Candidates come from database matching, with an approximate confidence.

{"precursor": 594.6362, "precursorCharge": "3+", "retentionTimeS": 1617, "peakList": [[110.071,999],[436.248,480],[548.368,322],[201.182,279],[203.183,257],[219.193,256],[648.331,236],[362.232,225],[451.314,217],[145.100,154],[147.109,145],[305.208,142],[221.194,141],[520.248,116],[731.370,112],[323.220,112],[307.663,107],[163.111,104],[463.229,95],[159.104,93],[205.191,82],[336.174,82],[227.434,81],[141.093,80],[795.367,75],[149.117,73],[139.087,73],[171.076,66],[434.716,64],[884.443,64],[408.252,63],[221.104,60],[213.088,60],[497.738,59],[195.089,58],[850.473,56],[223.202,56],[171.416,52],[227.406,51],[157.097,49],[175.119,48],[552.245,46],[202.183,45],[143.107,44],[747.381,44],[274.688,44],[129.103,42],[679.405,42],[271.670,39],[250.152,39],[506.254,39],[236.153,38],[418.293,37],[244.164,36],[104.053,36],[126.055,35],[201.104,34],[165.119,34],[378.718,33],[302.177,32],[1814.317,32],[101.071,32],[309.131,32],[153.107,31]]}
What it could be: {"[iTRAQ8plex]-MPDM[Oxidation]HGNMPK[iTRAQ8plex]": 0.99}
Formula: C61[13C]14H124N20[15N]2O21S3; Calculated mass: 1780.8884 Da; Error: -0.9 ppm; Intensity explained: 41%; Cleavages seen: 7 of 9; Protein: AHNAK nucleoprotein (AHNAK, A0A452EQJ4); Precursor neutral mass: 1780.887 Da; Order not shown by the fragments: P2-D3, G6-N7
Identified fragments: 110.071 immonium H, 436.248 b1, 548.368 y2, 648.331 b3, 451.314 y1, 731.370 b4-64, 795.367 b4, 408.252 a1, 850.473 y5, 552.245 b7^2, 274.688 y2^2, 679.405 y3, 104.053 immonium M, 309.131 int HGN

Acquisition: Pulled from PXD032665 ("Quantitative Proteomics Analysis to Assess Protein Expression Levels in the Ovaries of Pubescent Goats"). Sample species: Capra hircus. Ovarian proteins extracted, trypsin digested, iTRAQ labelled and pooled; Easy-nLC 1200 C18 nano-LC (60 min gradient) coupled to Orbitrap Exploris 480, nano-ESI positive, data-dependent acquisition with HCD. Conditions of this sample: strain: Anhui white goat; material: ovary; itraq mix: prepubertal and pubertal ovaries. Protein digestion was performed with trypsin.